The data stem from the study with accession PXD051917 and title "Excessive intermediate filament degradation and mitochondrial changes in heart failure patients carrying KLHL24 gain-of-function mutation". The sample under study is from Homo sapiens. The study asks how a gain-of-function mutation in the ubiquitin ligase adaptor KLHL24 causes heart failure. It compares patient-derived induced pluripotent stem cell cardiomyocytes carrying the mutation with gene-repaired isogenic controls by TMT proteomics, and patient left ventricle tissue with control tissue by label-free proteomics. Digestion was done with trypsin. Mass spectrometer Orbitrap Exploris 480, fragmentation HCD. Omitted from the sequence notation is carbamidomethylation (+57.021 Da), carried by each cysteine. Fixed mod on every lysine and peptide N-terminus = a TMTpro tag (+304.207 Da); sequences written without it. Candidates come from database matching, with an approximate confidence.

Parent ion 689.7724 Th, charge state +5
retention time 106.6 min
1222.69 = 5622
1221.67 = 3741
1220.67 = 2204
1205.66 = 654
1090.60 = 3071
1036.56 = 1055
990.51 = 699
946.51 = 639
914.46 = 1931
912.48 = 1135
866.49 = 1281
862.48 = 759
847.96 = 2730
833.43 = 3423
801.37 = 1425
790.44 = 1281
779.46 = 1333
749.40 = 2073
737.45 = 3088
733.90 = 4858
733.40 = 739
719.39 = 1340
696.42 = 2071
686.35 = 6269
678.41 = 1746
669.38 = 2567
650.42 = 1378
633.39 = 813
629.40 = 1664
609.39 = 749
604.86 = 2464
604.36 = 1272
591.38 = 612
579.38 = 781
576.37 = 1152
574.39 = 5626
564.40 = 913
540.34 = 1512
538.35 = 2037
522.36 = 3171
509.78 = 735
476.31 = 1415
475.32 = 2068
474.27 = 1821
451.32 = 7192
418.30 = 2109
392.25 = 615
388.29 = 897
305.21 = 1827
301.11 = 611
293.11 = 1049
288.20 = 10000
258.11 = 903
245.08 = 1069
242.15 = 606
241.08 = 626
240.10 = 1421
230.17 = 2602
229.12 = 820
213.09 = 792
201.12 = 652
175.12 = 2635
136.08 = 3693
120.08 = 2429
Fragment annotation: y1 at 451.32; y2 at 522.36; y3 at 650.42; y4 at 779.46; b3^2+ at 476.31; b4^2+ at 540.34; b5^2+ at 604.86; b6^2+ at 669.38; b7^2+ at 733.90; b8^2+ at 790.44; b9^2+ at 847.96; b10^2+ at 912.48; y3-NH3 at 633.39; whole tag at 305.21
Likeliest peptide: VKDQEEELDEQAGTIQMLEQAK, 0.99
Molecular formula: C129[13C]21H249N31[15N]6O51S
Theoretical neutral mass: 3443.8276 Da
Error: -0.6 ppm
Matched intensity: 26%
Bond coverage: 12 of 21
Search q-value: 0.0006
Measured neutral mass: 3443.826 Da
Stretches of unproven order: V1-D3, Q11-L18
Looks chimeric with: SEIDLLDIR, 2+, precursor 689.40. Ions: y1 at 175.12; y2 at 288.20; y5 at 629.40; b4 at 749.40; b5 at 862.48; b7 at 1090.60